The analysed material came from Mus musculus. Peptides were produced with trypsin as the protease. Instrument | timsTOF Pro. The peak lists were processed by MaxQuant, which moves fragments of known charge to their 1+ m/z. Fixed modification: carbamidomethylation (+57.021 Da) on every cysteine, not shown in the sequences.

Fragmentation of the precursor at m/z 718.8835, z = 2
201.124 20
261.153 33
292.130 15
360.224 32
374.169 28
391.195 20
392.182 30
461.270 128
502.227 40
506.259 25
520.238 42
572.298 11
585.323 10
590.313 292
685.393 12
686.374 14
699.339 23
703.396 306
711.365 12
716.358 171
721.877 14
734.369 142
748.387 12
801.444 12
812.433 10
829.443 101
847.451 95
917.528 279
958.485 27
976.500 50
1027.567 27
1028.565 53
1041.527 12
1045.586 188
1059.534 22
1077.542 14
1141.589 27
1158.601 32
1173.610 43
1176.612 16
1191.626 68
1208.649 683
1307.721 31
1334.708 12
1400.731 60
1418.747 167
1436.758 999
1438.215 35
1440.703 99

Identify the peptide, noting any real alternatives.
EVYQK(+86.04)IETVNK
Est. probability: 90%
Could also be: none in contention

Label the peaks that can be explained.
201.124 (a2) | 261.153 (y2) | 292.130 (internal YQ) | 360.224 (y3) | 374.169 (b3-H2O) | 391.195 (internal VYQ) | 392.182 (b3) | 461.270 (y4) | 502.227 (b4-H2O) | 506.259 (internal YQK(+86.04)) | 520.238 (b4) | 572.298 (y5-H2O) | 585.323 (internal QK(+86.04)IE) | 590.313 (y5) | 685.393 (y6-H2O) | 686.374 (y6-NH3) | 703.396 (y6) | 716.358 (b5-H2O) | 734.369 (b5) | 829.443 (b6-H2O) | 847.451 (b6) | 917.528 (y7) | 958.485 (b7-H2O) | 976.500 (b7) | 1027.567 (y8-H2O) | 1028.565 (y8-NH3) | 1045.586 (y8) | 1059.534 (b8-H2O) | 1077.542 (b8) | 1158.601 (b9-H2O) | 1176.612 (b9) | 1191.626 (y9-NH3) | 1208.649 (y9) | 1307.721 (y10) | 1436.758 (precursor)

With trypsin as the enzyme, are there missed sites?
None present.

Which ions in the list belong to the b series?
b3, b4, b5, b6, b7, b8 and b9.

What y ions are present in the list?
y2, y3, y4, y5, y6, y7, y8, y9 and y10.